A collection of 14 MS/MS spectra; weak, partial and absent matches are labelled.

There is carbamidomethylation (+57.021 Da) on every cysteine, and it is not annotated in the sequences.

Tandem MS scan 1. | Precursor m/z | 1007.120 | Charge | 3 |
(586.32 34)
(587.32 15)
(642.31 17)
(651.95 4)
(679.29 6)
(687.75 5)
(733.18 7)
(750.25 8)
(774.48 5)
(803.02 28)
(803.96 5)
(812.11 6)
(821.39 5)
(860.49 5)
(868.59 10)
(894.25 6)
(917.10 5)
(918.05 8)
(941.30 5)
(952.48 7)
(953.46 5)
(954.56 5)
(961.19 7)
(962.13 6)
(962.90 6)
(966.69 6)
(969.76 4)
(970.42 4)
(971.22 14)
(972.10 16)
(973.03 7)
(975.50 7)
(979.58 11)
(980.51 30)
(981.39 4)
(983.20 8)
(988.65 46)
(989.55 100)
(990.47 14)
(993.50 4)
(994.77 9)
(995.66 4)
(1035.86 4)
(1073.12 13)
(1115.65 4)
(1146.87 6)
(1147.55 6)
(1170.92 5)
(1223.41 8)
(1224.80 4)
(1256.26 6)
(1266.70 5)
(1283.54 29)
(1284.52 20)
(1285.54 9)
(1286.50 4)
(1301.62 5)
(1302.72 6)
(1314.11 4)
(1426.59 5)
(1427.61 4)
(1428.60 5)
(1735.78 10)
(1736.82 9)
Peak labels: y(5) = 679.29 | y(6) +A = 750.25 | y(7) +A = 821.39 | y(11) = 1283.54 | y(11)²⁺ = 642.31 | b(10) = 1115.65 | b(11) +W = 1301.62 | b(15) = 1735.78 | b(15)²⁺ = 868.59 | b(16)²⁺ +P = 917.10 | y(17)-H2O²⁺ = 972.10 | b(14)-H2O²⁺ = 803.02 | b(17)-H2O²⁺ = 989.55 | y(11) iso1 = 1284.52 | b(15) iso1 = 1736.82
Ranking:
1. QPLPYDDQTGWYTGLPYAMAACDTQR selected as M+1 [0.90]
Theoretical neutral mass: 3017.3324 Da
Organism: Chlamydomonas reinhardtii
Order taken from the database: Q1-G10, Y12-L15, Y17-M19, C22-R26

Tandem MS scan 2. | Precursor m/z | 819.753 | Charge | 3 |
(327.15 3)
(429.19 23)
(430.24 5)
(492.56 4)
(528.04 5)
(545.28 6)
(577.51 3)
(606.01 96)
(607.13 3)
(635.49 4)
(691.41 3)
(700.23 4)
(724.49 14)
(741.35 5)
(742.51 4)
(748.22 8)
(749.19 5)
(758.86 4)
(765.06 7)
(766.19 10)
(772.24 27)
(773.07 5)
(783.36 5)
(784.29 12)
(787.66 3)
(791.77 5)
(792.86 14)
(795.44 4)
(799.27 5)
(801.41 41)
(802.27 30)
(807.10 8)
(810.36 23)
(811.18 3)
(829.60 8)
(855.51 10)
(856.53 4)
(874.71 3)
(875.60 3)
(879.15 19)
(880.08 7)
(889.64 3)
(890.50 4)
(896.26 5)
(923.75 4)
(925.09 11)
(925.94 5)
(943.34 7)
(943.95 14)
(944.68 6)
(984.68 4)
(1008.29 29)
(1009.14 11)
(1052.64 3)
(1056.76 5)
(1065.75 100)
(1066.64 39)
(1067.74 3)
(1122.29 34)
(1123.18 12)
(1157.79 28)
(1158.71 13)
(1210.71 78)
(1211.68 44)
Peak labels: y(6) = 741.35 | y(12)²⁺ = 691.41 | y(13)²⁺ +F = 765.06 | y(14)²⁺ +E = 829.60 | y(15)²⁺ +V = 879.15 | y(16)²⁺ +E = 943.95 | y(17)²⁺ +E = 1008.29 | y(18)²⁺ +D = 1065.75 | y(19)²⁺ +L = 1122.29 | y(20)²⁺ +A = 1157.79 | y(20)³⁺ = 772.24 | b(4) = 327.15 | b(7) +DEE = 700.23 | b(8) +V = 799.27 | y(6)-NH3 = 724.49
Ranking:
1. AAALDEEVEFEVVANKPQQNVR selected as M+1 [0.98]
Theoretical neutral mass: 2455.2343 Da
Organism: Chlamydomonas reinhardtii
Order taken from the database: E11-K16, P17-R22

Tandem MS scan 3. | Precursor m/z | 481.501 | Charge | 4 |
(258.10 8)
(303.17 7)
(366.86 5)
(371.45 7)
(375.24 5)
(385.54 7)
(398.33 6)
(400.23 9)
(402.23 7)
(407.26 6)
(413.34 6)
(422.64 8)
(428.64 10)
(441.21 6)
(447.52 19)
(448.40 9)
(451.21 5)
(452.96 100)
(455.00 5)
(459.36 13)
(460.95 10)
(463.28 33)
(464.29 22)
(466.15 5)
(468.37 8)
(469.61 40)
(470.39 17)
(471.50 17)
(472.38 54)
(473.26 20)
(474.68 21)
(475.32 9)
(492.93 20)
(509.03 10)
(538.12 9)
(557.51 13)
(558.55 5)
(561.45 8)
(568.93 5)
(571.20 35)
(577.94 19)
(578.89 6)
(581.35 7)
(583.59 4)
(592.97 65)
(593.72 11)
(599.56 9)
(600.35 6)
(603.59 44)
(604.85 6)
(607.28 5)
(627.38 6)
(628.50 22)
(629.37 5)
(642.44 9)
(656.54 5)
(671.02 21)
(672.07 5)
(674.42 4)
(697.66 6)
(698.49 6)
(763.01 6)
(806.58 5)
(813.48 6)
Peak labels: y(4) = 398.33 | y(9)²⁺ = 492.93 | y(11)²⁺ +GL = 577.94 | y(12)²⁺ +E = 642.44 | y(13)²⁺ +G = 671.02 | y(17)³⁺ = 571.20 | y(18)³⁺ +P = 603.59 | b(5) = 468.37 | b(6) +L = 581.35 | b(10)²⁺ = 469.61 | b(12)²⁺ +RD = 604.85 | y(16)³⁺ or b(11)-H2O²⁺ = 538.12
Ranking:
1. LPVSALGEGLRDGEEGGHK selected as M+2 [0.99]
Theoretical neutral mass: 1919.9701 Da
Organism: Chlamydomonas reinhardtii
Order taken from the database: V3-A5, G9-L10, R11-D12, G13-E15, G16-K19

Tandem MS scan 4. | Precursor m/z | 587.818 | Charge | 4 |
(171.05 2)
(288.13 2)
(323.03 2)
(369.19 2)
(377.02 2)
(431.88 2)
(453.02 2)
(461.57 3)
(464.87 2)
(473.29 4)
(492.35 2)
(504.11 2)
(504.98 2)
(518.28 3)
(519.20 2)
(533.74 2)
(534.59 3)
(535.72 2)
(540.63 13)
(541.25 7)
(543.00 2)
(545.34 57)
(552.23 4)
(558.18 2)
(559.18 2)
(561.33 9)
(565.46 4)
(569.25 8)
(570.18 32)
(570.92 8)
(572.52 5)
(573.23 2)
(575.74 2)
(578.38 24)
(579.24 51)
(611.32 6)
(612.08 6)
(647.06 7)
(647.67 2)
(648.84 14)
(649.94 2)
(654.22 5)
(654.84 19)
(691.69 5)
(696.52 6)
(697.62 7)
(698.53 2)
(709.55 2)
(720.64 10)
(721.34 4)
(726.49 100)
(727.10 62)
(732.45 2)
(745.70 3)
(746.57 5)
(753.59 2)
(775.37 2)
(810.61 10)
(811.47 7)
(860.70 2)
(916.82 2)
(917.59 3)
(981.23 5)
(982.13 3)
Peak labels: y(11)²⁺ = 647.06 | y(12)²⁺ +V = 696.52 | y(14)²⁺ +EV = 810.61 | y(14)³⁺ = 540.63 | y(17)²⁺ +QNV = 981.23 | y(17)³⁺ = 654.84 | y(19)³⁺ +SE = 726.49 | y(19)-H2O³⁺ = 720.64 | b(6)-H2O = 611.32 | y(17)-NH3³⁺ or y(17)-H2O³⁺ = 648.84
Ranking:
1. AVSEQNVEVVLTAHPTQVNRR selected as M+1 [0.98]
Theoretical neutral mass: 2346.2404 Da
Order taken from the database: A1-V2, S3-E4, Q5-V7, E8-V9, L11-R21

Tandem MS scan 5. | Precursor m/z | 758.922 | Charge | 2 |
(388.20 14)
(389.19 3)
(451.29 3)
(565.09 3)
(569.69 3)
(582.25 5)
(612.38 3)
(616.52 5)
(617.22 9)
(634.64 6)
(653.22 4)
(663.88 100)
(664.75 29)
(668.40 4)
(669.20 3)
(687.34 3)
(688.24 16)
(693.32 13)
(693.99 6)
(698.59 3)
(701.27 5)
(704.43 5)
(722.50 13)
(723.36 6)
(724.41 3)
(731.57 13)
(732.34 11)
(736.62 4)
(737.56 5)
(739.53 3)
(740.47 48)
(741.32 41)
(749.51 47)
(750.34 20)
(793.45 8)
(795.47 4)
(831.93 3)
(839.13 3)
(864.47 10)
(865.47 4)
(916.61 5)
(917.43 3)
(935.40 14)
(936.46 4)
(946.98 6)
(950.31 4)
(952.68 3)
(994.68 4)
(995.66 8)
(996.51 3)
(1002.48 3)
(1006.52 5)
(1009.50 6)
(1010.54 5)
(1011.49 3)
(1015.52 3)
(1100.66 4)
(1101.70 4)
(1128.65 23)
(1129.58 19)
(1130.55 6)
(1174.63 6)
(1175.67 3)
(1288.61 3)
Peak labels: nothing assigned
Ranking: unknown

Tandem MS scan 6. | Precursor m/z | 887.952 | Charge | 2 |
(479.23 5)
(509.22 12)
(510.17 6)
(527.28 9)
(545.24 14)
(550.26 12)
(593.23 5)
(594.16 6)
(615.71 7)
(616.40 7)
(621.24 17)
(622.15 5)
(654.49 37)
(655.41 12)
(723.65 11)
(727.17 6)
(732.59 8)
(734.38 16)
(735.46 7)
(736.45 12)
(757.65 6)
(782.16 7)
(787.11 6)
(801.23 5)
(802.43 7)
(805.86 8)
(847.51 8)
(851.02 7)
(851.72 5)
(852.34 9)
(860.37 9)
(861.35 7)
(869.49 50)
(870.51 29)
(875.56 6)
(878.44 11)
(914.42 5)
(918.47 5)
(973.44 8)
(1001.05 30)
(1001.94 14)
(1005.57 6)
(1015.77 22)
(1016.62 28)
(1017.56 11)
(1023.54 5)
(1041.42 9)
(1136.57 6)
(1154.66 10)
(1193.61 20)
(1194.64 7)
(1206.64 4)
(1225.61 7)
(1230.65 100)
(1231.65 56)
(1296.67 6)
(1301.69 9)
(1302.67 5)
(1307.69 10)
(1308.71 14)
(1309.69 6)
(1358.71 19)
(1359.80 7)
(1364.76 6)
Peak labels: y(3) +NW[Dioxidation]K = 479.23 | y(4) +A = 550.26 | y(5) +A = 621.24 | y(6) +I = 734.38 | y(7) +I = 847.51 | y(8) +A = 918.47 | y(9) +S = 1005.57 | y(11) +PQ = 1230.65 | y(12) +A = 1301.69 | y(13) +G = 1358.71 | y(14)²⁺ +L = 736.45 | b(6) = 545.24 | b(11) = 1041.42 | b(12) +I = 1154.66 | b(13) +A = 1225.61 | b(14) +A = 1296.67 | b(6)-H2O = 527.28 | b(11)-H2O = 1023.54 | b(12)-H2O = 1136.57 | y(5) iso1 = 622.15 | y(6) iso1 = 735.46 | y(11) iso1 = 1231.65 | y(12) iso1 = 1302.67 | y(13) iso1 = 1359.80
Ranking:
1. SSELGAPQSAIIAANW[Dioxidation]K [0.90]
Theoretical neutral mass: 1773.8897 Da
Organism: Chlamydomonas reinhardtii
Order taken from the database: S1-E3, P7-Q8, N15-K17

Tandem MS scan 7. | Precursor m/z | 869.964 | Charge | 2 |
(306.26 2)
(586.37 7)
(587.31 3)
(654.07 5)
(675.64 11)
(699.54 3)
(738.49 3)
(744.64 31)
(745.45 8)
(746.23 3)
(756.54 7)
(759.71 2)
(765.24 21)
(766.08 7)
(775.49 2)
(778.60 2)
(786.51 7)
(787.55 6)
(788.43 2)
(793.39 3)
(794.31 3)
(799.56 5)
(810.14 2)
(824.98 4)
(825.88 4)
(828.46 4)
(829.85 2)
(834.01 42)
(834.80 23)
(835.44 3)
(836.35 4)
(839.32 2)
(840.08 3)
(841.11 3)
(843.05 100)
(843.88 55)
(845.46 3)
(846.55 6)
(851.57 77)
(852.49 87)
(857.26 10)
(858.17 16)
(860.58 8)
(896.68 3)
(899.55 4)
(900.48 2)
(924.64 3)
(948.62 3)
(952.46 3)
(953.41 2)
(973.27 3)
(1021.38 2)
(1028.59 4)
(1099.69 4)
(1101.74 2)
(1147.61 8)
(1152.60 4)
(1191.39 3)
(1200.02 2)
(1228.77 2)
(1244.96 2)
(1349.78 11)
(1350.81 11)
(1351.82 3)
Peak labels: y(5) = 586.37 | y(6) +L = 699.54 | y(7) +S = 786.51 | y(8) +L = 899.55 | y(9) +E = 1028.59 | y(10) +A = 1099.69 | y(14)²⁺ = 744.64 | b(8) = 839.32 | b(9) +L = 952.46 | b(10)-H2O = 1021.38 | prec-H2O²⁺ = 860.58 | y(5) iso1 = 587.31 | y(8) iso1 = 900.48 | b(9) iso1 = 953.41
Ranking:
1. YSPYGAAELSLGLLQR selected as M+1 [0.85]
2. something unlisted [0.15]
Theoretical neutral mass: 1736.9097 Da
Organism: Chlamydomonas reinhardtii
Order taken from the database: Y1-S2, P3-A6, G12-R16

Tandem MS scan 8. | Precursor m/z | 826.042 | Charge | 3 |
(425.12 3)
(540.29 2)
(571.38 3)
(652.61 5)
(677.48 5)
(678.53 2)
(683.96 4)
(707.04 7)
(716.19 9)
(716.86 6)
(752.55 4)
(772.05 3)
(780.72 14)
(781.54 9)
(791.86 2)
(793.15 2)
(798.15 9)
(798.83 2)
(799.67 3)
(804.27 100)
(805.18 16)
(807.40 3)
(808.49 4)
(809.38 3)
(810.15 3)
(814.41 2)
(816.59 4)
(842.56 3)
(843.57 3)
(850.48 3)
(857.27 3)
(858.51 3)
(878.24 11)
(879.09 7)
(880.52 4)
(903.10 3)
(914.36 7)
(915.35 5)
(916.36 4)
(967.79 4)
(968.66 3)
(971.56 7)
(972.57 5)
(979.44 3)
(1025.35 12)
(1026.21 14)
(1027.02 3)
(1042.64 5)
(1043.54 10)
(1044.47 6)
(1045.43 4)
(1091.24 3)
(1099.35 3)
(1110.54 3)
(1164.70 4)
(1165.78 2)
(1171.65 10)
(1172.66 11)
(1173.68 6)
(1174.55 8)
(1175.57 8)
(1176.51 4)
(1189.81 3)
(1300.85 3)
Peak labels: y(4) = 540.29 | y(7) +GME = 857.27 | y(8) +G = 914.36 | y(10) +ME = 1174.55 | b(5) = 571.38 | b(8) +TGL = 842.56 | b(9) +E = 971.56 | b(10) +A = 1042.64 | b(11) +E = 1171.65 | b(14)²⁺ +KME = 780.72 | b(17)²⁺ +GGM = 903.10 | b(13)²⁺ or y(12)²⁺ = 716.19 | b(19)²⁺ or y(9)-H2O = 1025.35 | y(9) or y(19)-NH3²⁺ = 1043.54 | y(8) iso1 = 915.35 | b(9) iso1 = 972.57
Ranking:
1. IRTAETGLEAEKMEGGMEDMM[Oxidation]K selected as M+3 [0.50]
2. IRTAETGLEAEKMEGGMEDM[Oxidation]MK selected as M+3 [0.45]

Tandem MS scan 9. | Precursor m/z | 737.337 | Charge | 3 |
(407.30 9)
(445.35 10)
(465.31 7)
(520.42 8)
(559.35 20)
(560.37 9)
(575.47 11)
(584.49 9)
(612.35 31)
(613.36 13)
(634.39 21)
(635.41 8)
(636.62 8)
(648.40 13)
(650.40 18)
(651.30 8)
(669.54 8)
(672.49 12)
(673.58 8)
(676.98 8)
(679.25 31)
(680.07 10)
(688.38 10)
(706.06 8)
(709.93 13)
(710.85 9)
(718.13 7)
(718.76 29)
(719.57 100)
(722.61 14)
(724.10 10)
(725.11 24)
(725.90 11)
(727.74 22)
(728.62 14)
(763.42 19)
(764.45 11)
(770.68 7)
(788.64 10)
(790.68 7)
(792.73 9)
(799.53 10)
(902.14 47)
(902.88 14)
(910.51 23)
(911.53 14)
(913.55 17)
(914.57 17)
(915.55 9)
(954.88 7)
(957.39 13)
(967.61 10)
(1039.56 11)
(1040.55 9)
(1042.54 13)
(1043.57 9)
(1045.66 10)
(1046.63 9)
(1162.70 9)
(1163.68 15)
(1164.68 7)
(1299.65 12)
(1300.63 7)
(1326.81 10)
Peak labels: y(3) +MEK = 407.30 | y(5) +NL = 634.39 | y(6) +E = 763.42 | y(7) +F = 910.51 | y(8) +E = 1039.56 | y(9)²⁺ +Q = 584.49 | y(12)²⁺ +DWE = 799.53 | b(5) = 465.31 | b(6) +F = 612.35 | b(8) +DW = 913.55 | b(9) +E = 1042.54 | b(11) +QE = 1299.65 | b(11)²⁺ = 650.40 | b(12)²⁺ +F = 724.10 | b(13)²⁺ +E = 788.64 | b(15)²⁺ +NL = 902.14 | b(16)²⁺ +M = 967.61 | y(9)-H2O²⁺ = 575.47 | b(6) iso1 = 613.36 | y(5) iso1 = 635.41 | y(6) iso1 = 764.45 | y(7) iso1 = 911.53 | y(8) iso1 = 1040.55 | b(9) iso1 = 1043.57 | b(11) iso1 = 1300.63
Ranking:
1. APQPAFDWEQEFENLMEK selected as M+1 [0.99]
Theoretical neutral mass: 2207.9834 Da
Organism: Chlamydomonas reinhardtii
Order taken from the database: A1-A5, D7-W8, N14-L15, E17-K18

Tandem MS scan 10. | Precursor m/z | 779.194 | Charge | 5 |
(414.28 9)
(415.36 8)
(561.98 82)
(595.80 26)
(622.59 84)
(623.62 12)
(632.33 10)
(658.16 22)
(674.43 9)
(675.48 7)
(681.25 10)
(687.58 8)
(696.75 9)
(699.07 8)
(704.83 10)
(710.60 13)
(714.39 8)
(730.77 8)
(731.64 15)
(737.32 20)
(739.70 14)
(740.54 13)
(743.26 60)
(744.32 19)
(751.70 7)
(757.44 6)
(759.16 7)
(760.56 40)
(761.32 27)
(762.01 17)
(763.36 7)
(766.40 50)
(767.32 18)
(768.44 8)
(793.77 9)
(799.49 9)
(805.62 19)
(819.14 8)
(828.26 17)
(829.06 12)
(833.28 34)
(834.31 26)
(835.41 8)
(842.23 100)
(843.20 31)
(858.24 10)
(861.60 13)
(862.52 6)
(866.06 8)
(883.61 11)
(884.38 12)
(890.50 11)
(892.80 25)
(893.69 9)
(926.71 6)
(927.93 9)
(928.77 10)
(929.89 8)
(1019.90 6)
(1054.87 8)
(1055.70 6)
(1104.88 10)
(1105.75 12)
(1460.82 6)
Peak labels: y(6) = 763.36 | y(12)²⁺ = 622.59 | y(14)²⁺ +LA = 714.39 | y(17)²⁺ +PTG = 842.23 | y(21)³⁺ = 681.25 | y(22)³⁺ +A = 704.83 | b(5) = 414.28 | b(7) +FL = 674.43 | b(22)²⁺ = 1054.87 | b(8)-H2O = 757.44 | b(15)-H2O = 1460.82 | y(23)³⁺ or y(15)²⁺ = 743.26
Ranking:
1. ASVGVFLTSLETDASVSDADAATPTGLAPAGPGTRPYTAR selected as M+1 [0.90]
Theoretical neutral mass: 3889.9334 Da
Organism: Chlamydomonas reinhardtii
Order taken from the database: A1-V5, F6-L7, T8-D18, D20-A22, P24-G26, L27-A28, P29-T34, R35-R40

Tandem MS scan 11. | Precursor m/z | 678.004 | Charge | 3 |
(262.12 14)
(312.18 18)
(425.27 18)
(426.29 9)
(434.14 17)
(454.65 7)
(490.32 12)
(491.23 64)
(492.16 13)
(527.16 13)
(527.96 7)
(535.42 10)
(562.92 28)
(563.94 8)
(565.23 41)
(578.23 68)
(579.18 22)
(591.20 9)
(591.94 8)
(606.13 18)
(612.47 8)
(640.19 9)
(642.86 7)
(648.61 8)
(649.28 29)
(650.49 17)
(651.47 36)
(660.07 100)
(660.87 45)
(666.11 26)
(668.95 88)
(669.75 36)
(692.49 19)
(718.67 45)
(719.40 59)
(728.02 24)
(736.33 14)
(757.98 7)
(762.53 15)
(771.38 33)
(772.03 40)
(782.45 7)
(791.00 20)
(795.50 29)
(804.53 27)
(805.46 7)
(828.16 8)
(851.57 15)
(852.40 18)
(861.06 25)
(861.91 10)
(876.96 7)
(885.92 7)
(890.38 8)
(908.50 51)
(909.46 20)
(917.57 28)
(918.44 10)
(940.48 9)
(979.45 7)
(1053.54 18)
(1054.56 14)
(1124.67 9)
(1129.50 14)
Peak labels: y(2) +SR = 262.12 | y(4) +GD = 434.14 | y(5) +G = 491.23 | y(6) +S = 578.23 | y(7) +A = 649.28 | y(8) +S = 736.33 | y(10) +GD = 908.50 | y(10)²⁺ = 454.65 | y(11) +A = 979.45 | y(11)²⁺ = 490.32 | y(16)²⁺ = 718.67 | y(18)²⁺ +N[Deamidated]G = 804.53 | y(19)²⁺ +L = 861.06 | y(20)²⁺ +I = 917.57 | b(3) +VVI = 312.18 | b(4) +L = 425.27 | b(8) = 782.45 | b(10) +TG = 940.48 | b(11) +L = 1053.54 | b(11)²⁺ = 527.16 | b(12) +A = 1124.67 | b(12)²⁺ = 562.92 | b(15)²⁺ +GDS = 692.49 | b(16)²⁺ +A = 728.02 | b(17)²⁺ +S = 771.38 | b(20)²⁺ +GGD = 885.92 | y(10)-H2O = 890.38 | y(18)-H2O²⁺ = 795.50 | b(7)-NH3 = 651.47 | b(17)-H2O²⁺ = 762.53 | b(18)-H2O²⁺ = 791.00 | b(20)-H2O²⁺ = 876.96 | y(5) iso1 = 492.16 | y(6) iso1 = 579.18 | y(10) iso1 = 909.46 | b(11) iso1 = 1054.56
Ranking:
1. VVILN[Deamidated]GANTGLAGDSASGGDSR [0.75]
2. VVILNGAN[Deamidated]TGLAGDSASGGDSR [0.15]
Organism: Chlamydomonas reinhardtii

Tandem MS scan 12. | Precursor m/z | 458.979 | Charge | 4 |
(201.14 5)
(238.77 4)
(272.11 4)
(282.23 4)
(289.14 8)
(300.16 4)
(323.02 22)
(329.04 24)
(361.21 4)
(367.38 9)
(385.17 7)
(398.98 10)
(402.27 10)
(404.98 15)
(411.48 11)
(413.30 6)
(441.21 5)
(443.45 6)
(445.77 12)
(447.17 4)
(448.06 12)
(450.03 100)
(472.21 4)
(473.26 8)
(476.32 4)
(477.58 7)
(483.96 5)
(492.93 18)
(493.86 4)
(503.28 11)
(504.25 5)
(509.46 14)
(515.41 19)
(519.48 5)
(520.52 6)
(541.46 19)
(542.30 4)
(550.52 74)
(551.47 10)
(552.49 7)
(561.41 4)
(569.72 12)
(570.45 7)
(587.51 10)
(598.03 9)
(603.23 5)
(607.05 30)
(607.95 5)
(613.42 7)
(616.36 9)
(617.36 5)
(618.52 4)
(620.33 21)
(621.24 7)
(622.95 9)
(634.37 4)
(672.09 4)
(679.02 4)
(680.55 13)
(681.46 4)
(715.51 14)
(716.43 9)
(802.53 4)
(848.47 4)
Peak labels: y(4) = 476.32 | y(5) +H = 613.42 | y(7)²⁺ +HA = 411.48 | y(8)²⁺ +Y = 492.93 | y(8)³⁺ = 329.04 | y(9)²⁺ +D = 550.52 | y(10)²⁺ +L = 607.05 | y(10)³⁺ = 404.98 | y(11)²⁺ +F = 680.55 | y(13)³⁺ +LA = 515.41 | b(2) +CQ = 289.14 | b(3) +L = 402.27 | b(4) +A = 473.26 | b(5) +F = 620.33 | b(7) +LD = 848.47 | b(11)²⁺ = 679.02 | y(9)-H2O²⁺ = 541.46 | y(10)-H2O²⁺ = 598.03 | b(2)-NH3 = 272.11 | b(3)-NH3 = 385.17 | b(5)-NH3 = 603.23 | y(9)³⁺ or b(6)²⁺ = 367.38 | b(5) iso1 = 621.24
Ranking:
1. CQLAFLDYHAHTLSR selected as M+1 [0.99]
Theoretical neutral mass: 1830.8835 Da
Organism: Chlamydomonas reinhardtii
Order taken from the database: C1-Q2, H9-A10, T12-R15

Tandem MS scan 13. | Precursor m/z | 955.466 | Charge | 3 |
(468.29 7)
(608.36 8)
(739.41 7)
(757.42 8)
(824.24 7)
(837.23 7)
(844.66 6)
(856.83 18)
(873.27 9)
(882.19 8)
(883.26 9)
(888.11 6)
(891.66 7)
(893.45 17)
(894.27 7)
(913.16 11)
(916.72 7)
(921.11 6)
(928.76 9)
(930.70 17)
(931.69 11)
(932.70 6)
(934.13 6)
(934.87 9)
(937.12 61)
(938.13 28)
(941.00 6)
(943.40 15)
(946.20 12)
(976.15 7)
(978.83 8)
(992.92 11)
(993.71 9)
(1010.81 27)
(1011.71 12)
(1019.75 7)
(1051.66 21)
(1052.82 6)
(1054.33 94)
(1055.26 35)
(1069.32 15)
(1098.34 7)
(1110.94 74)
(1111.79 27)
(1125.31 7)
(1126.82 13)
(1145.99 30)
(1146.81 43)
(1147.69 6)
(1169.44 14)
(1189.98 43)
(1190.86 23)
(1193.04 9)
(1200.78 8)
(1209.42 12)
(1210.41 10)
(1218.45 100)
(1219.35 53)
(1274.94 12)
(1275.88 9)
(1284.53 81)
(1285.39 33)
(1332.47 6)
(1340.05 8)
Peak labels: y(16)²⁺ = 837.23 | y(18)²⁺ +FA = 946.20 | y(19)²⁺ +E = 1010.81 | y(20)²⁺ +S = 1054.33 | y(21)²⁺ +L = 1110.94 | y(22)²⁺ +A = 1145.99 | y(23)²⁺ +S = 1189.98 | y(24)²⁺ +G = 1218.45 | y(25)²⁺ +L = 1274.94 | y(26)²⁺ +D = 1332.47 | b(8) = 757.42 | y(18)-H2O²⁺ = 937.12 | b(5)-H2O = 468.29 | b(8)-H2O = 739.41
Ranking:
1. EADLGSALSEFATAAEALGKQDEVGPMR selected as M+1 [0.85]
2. something unlisted [0.15]
Theoretical neutral mass: 2862.3706 Da
Organism: Chlamydomonas reinhardtii
Order taken from the database: E1-A2, F11-A12, T13-R28

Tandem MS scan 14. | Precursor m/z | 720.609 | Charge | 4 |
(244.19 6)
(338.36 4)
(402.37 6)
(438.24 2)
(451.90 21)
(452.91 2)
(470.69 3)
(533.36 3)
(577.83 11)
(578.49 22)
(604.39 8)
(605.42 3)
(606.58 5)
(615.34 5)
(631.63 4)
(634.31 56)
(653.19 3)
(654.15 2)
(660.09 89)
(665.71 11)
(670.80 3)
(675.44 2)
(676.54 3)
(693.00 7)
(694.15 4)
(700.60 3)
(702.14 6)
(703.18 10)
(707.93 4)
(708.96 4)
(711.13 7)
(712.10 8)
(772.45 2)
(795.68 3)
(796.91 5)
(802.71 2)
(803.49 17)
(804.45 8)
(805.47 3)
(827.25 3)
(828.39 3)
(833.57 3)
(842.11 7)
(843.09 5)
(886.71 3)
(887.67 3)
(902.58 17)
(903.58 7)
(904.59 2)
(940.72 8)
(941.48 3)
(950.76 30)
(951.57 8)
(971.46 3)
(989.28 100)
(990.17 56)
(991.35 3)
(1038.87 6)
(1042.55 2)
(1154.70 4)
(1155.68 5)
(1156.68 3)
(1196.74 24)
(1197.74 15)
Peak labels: y(2) +PK = 244.19 | y(16)²⁺ = 940.72 | y(17)²⁺ +P = 989.28 | y(17)³⁺ = 660.09 | b(5) = 533.36 | b(6) +A = 604.39 | b(7) +A = 675.44 | b(8) +Q = 803.49 | b(9) +V = 902.58 | b(9)²⁺ = 451.90 | b(6) iso1 = 605.42 | b(9) iso1 = 903.58
Ranking:
1. RGTAFAAQVPPPVDAECQDWARPNPK selected as M+1 [0.90]
Theoretical neutral mass: 2877.3980 Da
Organism: Chlamydomonas reinhardtii
Order taken from the database: R1-F5, P11-N24, P25-K26

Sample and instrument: Species sampled: Chlamydomonas reinhardtii. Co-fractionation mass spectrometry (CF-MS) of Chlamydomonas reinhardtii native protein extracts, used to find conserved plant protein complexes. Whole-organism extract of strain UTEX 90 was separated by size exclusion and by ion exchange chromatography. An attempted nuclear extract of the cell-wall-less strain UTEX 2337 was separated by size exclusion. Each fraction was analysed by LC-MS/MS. Peptides were generated by digestion with trypsin. Fragment masses are of low resolution, good to about 0.5 m/z.